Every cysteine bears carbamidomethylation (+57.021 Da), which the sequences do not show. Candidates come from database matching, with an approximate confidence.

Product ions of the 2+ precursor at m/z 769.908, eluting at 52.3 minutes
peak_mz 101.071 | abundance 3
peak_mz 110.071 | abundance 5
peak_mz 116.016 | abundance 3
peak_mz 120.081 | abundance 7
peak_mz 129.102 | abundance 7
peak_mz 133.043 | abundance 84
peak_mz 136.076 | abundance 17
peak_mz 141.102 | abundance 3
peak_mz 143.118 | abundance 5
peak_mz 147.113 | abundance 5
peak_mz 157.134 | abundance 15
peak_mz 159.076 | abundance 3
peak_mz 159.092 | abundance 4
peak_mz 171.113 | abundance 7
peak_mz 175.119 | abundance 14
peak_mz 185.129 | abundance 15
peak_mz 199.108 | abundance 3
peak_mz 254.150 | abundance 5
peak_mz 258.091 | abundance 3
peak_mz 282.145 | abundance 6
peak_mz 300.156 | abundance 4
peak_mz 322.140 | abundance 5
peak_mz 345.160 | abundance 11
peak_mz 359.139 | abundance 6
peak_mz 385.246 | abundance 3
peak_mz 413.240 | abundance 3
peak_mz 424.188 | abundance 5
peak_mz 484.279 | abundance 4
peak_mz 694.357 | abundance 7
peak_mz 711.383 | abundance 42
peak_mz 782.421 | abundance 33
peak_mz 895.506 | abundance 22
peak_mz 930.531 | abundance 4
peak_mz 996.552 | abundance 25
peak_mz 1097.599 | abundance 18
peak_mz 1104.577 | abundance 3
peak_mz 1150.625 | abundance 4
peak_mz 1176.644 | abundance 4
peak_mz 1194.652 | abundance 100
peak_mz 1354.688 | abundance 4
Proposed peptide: ALCPTTLAPYYLR
Estimated confidence: 99%
Elemental formula: C71H111N17O19S | Calculated mass: 1537.7963 Da | From protein: Heat shock protein beta-6 (HSPB6, O14558) | Protein positions: 44-56 | Protein's organism: Homo sapiens | Observed mass: 1537.801 Da
Identified fragments: 133.043 C(cam) immonium | 136.076 Y immonium | 157.134 a2 | 171.113 internal-PT-CO | 175.119 y1 | 185.129 b2 | 199.108 internal-PT | 258.091 internal-CP | 282.145 internal-PTT-H2O | 300.156 internal-PTT | 345.160 b3 | 359.139 internal-CPT | 413.240 internal-PTTL | 424.188 internal-PYY | 484.279 internal-PTTLA | 694.357 y5-NH3 | 711.383 y5 | 782.421 y6 | 895.506 y7 | 996.552 y8 | 1097.599 y9 | 1176.644 y10-H2O | 1194.652 y10 | 1354.688 y11

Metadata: This sample is of Homo sapiens origin. Experimental condition: clinical group: histologically normal; time: adult; material: heart; extract: SDS-PAGE gel protein fractionation; method: gel fractionation, LTQ Orbitrap Velos; fraction: 21. Acquired with HCD fragmentation.